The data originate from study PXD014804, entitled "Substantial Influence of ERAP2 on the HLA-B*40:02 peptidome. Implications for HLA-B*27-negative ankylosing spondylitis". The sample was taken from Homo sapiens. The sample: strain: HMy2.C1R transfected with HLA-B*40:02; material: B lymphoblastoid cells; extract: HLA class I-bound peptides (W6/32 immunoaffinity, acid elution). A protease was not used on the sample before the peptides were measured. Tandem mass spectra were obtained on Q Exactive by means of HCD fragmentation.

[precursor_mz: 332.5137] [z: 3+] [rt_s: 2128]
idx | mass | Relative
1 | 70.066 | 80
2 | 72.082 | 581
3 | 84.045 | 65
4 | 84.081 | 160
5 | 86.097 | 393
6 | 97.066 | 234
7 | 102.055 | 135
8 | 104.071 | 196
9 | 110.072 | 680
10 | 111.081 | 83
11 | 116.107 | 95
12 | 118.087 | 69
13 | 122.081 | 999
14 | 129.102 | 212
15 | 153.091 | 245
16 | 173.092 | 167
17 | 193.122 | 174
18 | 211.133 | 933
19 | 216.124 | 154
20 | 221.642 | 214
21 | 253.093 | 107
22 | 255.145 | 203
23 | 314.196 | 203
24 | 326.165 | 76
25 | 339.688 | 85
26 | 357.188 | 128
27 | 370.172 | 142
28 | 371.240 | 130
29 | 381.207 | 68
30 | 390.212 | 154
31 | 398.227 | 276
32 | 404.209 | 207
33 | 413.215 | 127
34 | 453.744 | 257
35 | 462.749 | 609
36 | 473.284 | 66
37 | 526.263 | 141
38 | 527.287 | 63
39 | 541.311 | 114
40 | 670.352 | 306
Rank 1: AERIGVDHV (prob. 0.99)
Molecular formula: C42H70N14O14 | Precursor error: -0.3 ppm | Matched intensity: 41% | Backbone bonds with an ion: 7 of 8 | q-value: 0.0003 | From protein: COP9 signalosome complex subunit 6 (COPS6, Q7L5N1) | Neutral mass: 994.519 Da
Assignments:
- imm. H, 110.072
- y8²⁺, 462.749
- imm. V, 72.082
- imm. L/I, 86.097
- y7²⁺, 398.227
- y8-H2O²⁺, 453.744
- y2, 255.145
- a2, 173.092
- y3, 370.172
- y5, 526.263
- imm. E, 102.055
- b3, 357.188
- y1, 118.087
- imm. E-H2O, 84.045